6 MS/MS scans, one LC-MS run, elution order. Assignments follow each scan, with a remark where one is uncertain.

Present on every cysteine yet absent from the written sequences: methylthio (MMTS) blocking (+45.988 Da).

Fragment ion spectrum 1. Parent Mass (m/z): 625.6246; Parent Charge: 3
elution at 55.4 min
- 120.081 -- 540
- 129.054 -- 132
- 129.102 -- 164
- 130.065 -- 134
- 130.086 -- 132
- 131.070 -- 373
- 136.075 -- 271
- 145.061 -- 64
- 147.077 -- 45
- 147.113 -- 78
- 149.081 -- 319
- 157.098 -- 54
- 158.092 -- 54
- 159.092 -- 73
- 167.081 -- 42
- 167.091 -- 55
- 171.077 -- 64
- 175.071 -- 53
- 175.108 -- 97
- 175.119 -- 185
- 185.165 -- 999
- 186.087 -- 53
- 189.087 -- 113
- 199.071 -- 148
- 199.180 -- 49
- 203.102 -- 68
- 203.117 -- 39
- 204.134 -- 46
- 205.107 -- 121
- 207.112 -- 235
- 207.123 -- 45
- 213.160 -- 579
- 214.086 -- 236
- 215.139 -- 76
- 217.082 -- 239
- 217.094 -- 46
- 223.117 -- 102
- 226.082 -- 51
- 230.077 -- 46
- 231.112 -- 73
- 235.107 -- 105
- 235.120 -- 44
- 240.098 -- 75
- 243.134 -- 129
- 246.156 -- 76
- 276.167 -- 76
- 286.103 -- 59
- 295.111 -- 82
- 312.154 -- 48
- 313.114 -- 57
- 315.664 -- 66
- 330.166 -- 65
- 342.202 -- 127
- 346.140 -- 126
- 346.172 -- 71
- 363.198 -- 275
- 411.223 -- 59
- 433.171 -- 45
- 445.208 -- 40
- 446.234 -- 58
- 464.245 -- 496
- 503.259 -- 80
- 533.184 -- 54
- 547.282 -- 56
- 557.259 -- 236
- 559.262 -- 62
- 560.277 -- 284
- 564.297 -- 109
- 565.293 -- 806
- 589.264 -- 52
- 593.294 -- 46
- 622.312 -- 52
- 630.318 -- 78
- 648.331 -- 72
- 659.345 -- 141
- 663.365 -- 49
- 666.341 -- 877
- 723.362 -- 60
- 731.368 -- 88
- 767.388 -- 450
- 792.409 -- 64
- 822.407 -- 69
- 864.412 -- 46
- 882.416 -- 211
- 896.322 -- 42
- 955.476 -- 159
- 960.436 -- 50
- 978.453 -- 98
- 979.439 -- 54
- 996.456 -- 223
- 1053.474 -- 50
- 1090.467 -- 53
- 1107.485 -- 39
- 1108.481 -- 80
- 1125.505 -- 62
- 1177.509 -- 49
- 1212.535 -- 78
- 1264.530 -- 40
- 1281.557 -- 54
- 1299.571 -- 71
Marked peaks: 120.081 immonium F; 147.077 internal SS-28; 158.092 y1-17; 171.077 internal TS-18; 175.071 internal SS; 175.108 internal TT-28; 175.119 y1; 185.165 a2; 189.087 internal TS; 199.071 internal ES-18; 203.102 internal TT; 207.112 internal SF-28; 213.160 b2; 215.139 internal LE-28; 217.082 internal ES; 230.077 internal ND; 235.107 internal SF; 243.134 internal LE; 276.167 y2; 312.154 internal LES-18; 330.166 internal LES; 342.202 b3; 346.172 y3-17; 363.198 y3; 411.223 b4-18; 446.234 y4-18; 464.245 y4; 547.282 y5-18; 565.293 y5; 648.331 y6-18; 666.341 y6; 767.388 y7; 864.412 y8-18; 882.416 y8; 978.453 y9-18; 979.439 y9-17; 996.456 y9; 1090.467 b10-18; 1107.485 y10-18; 1108.481 b10; 1125.505 y10; 1212.535 y11; 1281.557 y12-18; 1299.571 y12
Ranking:
- VLESFSSENDTTTTSTR - very high
PTMs: none
Bond coverage: 14 of 16
From protein: CWF21 domain-containing protein (AXG93_517s1310, A0A176VLH2)
Residues the ladder does not order: V1-L2, S4-F5

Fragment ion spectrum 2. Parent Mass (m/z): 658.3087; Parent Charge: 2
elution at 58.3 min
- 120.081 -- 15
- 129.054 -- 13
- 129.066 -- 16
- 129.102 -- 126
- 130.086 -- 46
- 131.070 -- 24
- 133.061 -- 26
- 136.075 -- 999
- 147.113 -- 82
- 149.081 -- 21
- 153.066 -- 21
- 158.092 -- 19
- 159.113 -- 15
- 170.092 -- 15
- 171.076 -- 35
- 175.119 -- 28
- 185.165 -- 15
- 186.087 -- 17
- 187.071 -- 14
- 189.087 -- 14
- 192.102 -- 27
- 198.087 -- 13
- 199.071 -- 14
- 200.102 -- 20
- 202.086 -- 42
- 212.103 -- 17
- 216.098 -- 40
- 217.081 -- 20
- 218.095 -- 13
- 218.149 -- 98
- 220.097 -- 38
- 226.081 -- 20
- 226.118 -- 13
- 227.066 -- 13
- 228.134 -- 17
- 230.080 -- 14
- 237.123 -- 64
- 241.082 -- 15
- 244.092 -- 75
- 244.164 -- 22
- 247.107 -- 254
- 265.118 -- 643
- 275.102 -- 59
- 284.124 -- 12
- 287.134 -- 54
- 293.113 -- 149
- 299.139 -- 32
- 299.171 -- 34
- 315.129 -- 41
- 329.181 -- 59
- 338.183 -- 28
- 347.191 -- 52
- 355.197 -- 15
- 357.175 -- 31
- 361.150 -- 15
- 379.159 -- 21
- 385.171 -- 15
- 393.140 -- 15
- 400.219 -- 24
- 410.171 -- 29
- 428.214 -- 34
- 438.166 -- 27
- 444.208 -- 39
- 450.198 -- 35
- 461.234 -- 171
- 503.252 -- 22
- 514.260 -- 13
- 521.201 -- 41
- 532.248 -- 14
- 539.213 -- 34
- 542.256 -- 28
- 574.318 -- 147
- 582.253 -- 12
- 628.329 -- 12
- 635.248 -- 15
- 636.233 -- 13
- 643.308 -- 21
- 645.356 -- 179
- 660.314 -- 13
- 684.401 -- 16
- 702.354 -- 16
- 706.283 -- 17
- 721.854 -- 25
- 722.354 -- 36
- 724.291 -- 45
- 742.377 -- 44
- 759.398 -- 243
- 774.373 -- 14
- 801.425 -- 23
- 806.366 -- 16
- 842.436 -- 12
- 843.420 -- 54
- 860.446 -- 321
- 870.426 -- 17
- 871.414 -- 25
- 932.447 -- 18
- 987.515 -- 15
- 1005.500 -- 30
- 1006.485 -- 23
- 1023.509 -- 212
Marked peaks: 129.102 y1-18; 130.086 y1-17; 136.075 immonium Y; 147.113 y1; 158.092 internal NA-28; 186.087 internal NA; 198.087 internal TN-18; 216.098 internal TN; 218.149 y2; 226.081 internal NE-18; 228.134 internal LN; 244.092 internal NE; 265.118 a2; 275.102 b2-18; 287.134 internal TNA; 293.113 b2; 299.171 internal NAL; 315.129 internal NEA; 329.181 y3-18; 347.191 y3; 357.175 internal LNE; 361.150 internal YTN-18; 379.159 internal YTN; 400.219 internal TNAL; 428.214 internal ALNE; 438.166 b3-18; 444.208 y4-17; 450.198 internal YTNA; 461.234 y4; 503.252 y9-18^2; 539.213 b4-18; 574.318 y5; 628.329 y6-17; 645.356 y6; 724.291 b6-18; 742.377 y7-17; 759.398 y7; 842.436 y8-18; 843.420 y8-17; 860.446 y8; 1005.500 y9-18; 1006.485 y9-17; 1023.509 y9
Ranking:
- EYYTNALNEAK - very high
PTMs: none
Bond coverage: 9 of 10
From protein: TATA element modulatory factor 1 TATA binding domain-containing protein (AXG93_3017s1040, A0A176WHG9)
Residues the ladder does not order: E1-Y2

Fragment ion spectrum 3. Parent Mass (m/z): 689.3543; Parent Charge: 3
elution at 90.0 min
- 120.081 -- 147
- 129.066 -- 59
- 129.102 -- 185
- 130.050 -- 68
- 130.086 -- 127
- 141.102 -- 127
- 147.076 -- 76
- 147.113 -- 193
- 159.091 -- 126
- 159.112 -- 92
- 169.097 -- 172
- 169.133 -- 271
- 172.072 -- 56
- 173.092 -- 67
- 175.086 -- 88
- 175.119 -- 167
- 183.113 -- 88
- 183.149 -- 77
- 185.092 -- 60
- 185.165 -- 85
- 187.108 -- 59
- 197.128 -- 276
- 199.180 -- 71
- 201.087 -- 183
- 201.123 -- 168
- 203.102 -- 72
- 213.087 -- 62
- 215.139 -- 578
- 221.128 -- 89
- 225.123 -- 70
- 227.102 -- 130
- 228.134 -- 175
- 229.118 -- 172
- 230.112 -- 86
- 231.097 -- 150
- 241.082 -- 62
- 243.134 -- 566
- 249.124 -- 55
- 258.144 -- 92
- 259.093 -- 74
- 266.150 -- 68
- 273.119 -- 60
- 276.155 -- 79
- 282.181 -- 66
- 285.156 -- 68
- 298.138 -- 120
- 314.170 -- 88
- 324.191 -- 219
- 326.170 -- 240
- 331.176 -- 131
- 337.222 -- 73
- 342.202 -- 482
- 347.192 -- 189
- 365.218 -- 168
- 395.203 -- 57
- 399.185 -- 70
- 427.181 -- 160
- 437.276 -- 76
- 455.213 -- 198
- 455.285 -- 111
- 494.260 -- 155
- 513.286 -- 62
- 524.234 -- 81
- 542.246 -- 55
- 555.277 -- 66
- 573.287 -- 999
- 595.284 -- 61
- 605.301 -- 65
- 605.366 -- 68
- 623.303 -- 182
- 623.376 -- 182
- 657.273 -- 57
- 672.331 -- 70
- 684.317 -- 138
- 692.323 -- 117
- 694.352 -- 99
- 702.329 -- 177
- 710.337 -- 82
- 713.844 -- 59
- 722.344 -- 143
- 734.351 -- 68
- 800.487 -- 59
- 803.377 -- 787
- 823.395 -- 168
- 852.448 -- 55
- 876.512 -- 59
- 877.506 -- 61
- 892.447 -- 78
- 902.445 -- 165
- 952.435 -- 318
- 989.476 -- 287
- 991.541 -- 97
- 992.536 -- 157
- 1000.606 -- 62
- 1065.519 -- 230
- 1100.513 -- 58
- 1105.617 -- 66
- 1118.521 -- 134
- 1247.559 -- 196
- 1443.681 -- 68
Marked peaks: 129.102 y1-18; 130.086 y1-17; 141.102 internal PA-28; 147.113 y1; 159.112 internal SV-28; 169.097 internal PA; 169.133 internal PV-28; 173.092 internal EA-28; 183.113 internal VT-18; 187.108 internal SV; 197.128 internal PV; 201.087 internal EA; 201.123 internal VT; 203.102 internal TE-28; 213.087 internal TE-18; 215.139 a2; 225.123 b2-18; 227.102 internal EP; 229.118 internal VE; 231.097 internal TE; 241.082 internal EE-18; 243.134 b2; 258.144 y2-18; 259.093 internal EE; 266.150 internal PAP; 276.155 y2; 282.181 internal LPA; 298.138 internal PEA; 324.191 b3-18; 326.170 internal PVE; 342.202 b3; 347.192 y3; 365.218 internal PAPV; 427.181 internal EPEA; 437.276 b4-18; 455.213 internal PVEE; 455.285 b4; 494.260 internal PAPVE; 542.246 internal PVEES; 555.277 y5-18; 573.287 y5; 605.366 b6-18; 623.303 internal PAPVEE; 623.376 b6; 684.317 y6-18; 702.329 y6; 722.344 y13^2; 803.377 y7; 902.445 y8; 989.476 y9; 1100.513 y10-18; 1118.521 y10; 1247.559 y11; 1443.681 y13
Ranking:
- EIVLPAPVEESVTEPEAEK - very high
PTMs: none
Bond coverage: 14 of 18
From protein: Uncharacterized protein (AXG93_2381s1380, A0A176VQ56)
Residues the ladder does not order: E1-I2, P5-A6, P7-V8, P15-E16

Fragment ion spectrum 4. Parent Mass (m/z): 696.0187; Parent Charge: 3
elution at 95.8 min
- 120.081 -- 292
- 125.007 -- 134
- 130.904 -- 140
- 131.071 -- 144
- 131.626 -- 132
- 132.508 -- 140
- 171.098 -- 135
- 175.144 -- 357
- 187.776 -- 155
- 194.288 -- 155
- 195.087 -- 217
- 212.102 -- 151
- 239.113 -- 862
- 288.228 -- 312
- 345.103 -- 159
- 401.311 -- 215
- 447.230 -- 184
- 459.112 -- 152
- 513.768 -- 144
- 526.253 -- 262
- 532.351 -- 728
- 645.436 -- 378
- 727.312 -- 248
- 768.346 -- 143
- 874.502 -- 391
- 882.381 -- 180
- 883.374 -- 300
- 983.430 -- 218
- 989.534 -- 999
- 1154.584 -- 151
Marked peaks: no ion series assigned
Ranking: unidentified

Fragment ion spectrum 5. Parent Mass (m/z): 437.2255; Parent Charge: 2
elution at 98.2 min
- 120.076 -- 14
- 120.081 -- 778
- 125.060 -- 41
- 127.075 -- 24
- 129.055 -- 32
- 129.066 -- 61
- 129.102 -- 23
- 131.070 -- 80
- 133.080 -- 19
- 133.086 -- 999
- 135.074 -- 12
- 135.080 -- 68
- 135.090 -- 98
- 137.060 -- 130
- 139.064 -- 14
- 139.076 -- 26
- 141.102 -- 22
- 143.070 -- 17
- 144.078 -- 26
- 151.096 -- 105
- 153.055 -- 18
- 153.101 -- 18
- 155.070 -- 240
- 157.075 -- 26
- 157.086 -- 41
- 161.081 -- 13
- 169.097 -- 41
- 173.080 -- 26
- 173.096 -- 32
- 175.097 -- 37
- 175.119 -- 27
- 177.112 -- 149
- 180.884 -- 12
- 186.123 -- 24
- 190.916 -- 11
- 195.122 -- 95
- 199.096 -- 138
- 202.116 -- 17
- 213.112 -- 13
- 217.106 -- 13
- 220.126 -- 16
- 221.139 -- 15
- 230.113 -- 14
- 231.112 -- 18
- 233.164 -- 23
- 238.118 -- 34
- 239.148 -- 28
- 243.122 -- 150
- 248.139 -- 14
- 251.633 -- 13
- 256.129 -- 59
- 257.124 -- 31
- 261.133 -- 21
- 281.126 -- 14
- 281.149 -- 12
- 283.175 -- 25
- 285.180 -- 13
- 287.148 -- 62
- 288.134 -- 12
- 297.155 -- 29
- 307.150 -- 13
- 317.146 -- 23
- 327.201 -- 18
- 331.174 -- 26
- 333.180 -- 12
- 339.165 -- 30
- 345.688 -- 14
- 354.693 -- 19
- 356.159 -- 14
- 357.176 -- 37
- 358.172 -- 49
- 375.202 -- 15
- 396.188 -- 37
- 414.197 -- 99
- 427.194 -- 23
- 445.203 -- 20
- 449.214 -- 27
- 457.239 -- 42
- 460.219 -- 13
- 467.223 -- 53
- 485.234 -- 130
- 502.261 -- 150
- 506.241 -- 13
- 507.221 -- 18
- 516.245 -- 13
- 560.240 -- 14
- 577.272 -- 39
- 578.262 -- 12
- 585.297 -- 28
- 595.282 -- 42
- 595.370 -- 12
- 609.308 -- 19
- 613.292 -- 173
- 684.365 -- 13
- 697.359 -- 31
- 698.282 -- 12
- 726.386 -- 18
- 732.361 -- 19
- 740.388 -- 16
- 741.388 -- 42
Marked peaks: no ion series assigned
Ranking: none found

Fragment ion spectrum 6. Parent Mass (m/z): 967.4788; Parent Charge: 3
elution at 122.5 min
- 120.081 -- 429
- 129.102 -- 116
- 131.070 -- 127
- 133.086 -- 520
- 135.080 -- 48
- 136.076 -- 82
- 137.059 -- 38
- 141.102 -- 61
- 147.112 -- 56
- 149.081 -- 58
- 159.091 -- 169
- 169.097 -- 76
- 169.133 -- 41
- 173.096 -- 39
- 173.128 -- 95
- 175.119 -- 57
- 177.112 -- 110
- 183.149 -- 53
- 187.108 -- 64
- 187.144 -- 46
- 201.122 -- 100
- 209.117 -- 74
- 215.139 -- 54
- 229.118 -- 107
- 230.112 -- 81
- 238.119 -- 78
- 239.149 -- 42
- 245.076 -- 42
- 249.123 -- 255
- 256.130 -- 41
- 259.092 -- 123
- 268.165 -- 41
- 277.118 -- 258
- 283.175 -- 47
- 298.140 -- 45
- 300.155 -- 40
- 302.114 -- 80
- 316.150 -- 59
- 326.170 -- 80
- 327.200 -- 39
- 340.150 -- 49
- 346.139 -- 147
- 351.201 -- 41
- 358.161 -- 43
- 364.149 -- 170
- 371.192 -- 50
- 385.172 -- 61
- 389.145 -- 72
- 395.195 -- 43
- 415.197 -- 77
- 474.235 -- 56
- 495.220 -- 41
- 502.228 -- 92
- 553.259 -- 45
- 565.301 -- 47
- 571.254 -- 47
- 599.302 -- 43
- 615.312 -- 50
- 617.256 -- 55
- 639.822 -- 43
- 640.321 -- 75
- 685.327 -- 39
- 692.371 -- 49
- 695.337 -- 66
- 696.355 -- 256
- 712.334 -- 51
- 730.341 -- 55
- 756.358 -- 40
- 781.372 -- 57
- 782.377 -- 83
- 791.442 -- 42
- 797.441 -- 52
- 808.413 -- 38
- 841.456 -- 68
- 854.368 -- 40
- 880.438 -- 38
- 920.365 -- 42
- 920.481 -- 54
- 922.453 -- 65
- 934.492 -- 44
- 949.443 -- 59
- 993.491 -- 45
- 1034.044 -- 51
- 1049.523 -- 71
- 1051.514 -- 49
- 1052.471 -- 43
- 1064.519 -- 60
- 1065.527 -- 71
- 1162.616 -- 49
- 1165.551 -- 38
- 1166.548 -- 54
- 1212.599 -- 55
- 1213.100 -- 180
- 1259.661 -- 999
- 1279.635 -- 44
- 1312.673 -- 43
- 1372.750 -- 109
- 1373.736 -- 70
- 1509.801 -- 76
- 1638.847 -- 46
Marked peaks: 120.081 immonium F; 175.119 y1; 249.123 a2; 277.118 b2; 298.140 internal TVD-18; 316.150 internal TVD; 340.150 internal DLE-18; 346.139 b3-18; 358.161 internal DLE; 364.149 b3; 371.192 internal EQL; 495.220 internal DLEH; 692.371 y5; 791.442 y6; 920.481 y7; 1034.044 y17^2; 1049.523 y8; 1162.616 y9; 1212.599 y20^2; 1259.661 y10; 1312.673 y22^2; 1372.750 y11; 1509.801 y12; 1638.847 y13
Ranking:
- FESINNETVDLEHIPLEEVFEQLR - very high
PTMs: none
Bond coverage: 14 of 23
From protein: Plasma membrane ATPase (Mp_4g02970, A0AAF6B5Q0)
Residues the ladder does not order: F1-E2, N5-E7, T8-L11, F20-L23
Further peaks fit a co-eluting peptide: LTAFKPFESAADALEQINAVSEGIM(ox)TK, charge 3, m/z 966.49; its peaks: 147.112 y1; 215.139 b2; 395.195 y3; 565.301 y5; 781.372 y7; 880.438 y8; 1065.527 y10

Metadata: The material is from Marchantia polymorpha. Protease for the digest: trypsin. Data were collected with HCD fragmentation on Orbitrap Exploris 480.